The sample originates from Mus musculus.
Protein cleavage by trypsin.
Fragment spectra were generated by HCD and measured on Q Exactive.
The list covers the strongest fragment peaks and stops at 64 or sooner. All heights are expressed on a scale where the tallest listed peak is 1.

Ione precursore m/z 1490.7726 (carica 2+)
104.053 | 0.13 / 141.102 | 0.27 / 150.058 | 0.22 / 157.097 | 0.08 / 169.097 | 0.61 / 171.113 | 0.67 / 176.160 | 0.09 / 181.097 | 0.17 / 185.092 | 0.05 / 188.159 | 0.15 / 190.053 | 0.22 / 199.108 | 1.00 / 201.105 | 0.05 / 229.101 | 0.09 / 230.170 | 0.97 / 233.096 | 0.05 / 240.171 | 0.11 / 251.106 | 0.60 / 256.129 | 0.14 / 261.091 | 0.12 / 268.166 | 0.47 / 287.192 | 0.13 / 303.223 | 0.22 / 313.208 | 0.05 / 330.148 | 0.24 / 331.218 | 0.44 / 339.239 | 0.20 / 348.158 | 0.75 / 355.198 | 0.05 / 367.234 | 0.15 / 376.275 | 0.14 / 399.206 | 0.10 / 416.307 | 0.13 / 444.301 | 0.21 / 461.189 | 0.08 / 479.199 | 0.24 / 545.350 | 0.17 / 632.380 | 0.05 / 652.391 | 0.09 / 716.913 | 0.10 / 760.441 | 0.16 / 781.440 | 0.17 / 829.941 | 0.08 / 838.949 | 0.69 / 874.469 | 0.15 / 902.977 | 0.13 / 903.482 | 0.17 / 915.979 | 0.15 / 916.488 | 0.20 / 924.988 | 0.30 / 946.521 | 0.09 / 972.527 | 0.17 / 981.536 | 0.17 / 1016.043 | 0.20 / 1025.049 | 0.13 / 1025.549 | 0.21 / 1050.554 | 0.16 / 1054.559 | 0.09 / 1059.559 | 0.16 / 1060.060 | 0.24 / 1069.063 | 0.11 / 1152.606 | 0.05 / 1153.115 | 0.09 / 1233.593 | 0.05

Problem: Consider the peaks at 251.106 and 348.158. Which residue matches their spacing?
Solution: Gap 97.052: proline (P), residue mass 97.053.

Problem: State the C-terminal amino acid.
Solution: M (methionine).

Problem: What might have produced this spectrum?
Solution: (tmt)-TITSQWK(tmt)EEDATLSSPAVVMPTM, very high

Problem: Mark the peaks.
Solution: y1 (150.058), y2 (251.106), y3 (348.158), y4 (479.199), b1 (331.218), b2 (444.301), b3 (545.350), b4 (632.380), b5 (760.441), b6 (946.521), b11 2+ (874.469), b12 2+ (924.988), b13 2+ (981.536), b14 2+ (1025.049), b17 2+ (1152.606), y2-H2O (233.096), y3-H2O (330.148), y4-H2O (461.189), b12-H2O 2+ (915.979), b13-H2O 2+ (972.527), b14-H2O 2+ (1016.043), b15-H2O 2+ (1059.559), b15-NH3 2+ (1060.060), a1 (303.223), a2 (416.307), internal PA-CO (141.102), internal SP-CO (157.097), internal PA (169.097), internal AV (171.113), internal PT-H2O (181.097), internal SP (185.092), internal PT (199.108), internal MP-CO (201.105), internal MP (229.101), internal SPA (256.129), internal PAV (268.166), internal SPAV (355.198), internal PAVV (367.234), Imm-M (104.053), intact tag (230.170), b12-H2O 2+ isotope (916.488), b14 2+ isotope (1025.549), b17 2+ isotope (1153.115)